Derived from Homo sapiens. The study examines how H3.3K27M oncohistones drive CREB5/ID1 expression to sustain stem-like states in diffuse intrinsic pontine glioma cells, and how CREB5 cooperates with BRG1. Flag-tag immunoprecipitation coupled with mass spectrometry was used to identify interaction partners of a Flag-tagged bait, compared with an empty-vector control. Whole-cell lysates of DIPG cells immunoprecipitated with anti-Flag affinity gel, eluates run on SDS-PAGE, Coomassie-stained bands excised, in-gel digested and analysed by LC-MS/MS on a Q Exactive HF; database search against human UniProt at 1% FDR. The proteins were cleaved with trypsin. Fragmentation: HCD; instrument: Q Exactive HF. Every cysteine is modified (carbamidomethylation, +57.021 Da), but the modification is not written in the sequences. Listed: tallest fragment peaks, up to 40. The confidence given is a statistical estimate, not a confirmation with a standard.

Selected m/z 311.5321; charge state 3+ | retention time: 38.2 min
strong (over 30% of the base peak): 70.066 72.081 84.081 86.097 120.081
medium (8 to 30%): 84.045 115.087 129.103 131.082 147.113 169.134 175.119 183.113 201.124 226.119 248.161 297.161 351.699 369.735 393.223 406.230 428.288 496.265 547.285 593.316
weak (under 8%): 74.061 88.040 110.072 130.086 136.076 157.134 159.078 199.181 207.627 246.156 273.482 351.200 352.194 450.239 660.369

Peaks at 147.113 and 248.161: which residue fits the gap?
Peak-to-peak difference 101.048; matches threonine (T), residue mass 101.048.

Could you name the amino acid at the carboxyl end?
Residue: lysine (K).

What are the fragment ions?
immonium L/I = 86.097, immonium V = 72.081, immonium K-17 = 84.081, y1-18 = 129.103, y4 = 406.230, y1 = 147.113, y2 = 248.161, b4 = 428.288, y1-17 = 130.086, y1^2+ = 74.061

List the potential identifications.
KISVVSATK
Confidence: 95%

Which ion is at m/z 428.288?
At m/z 428.288: b4, corresponding to the first 4 residues (KISV), charge 1+.

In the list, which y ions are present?
y1, y2 and y4.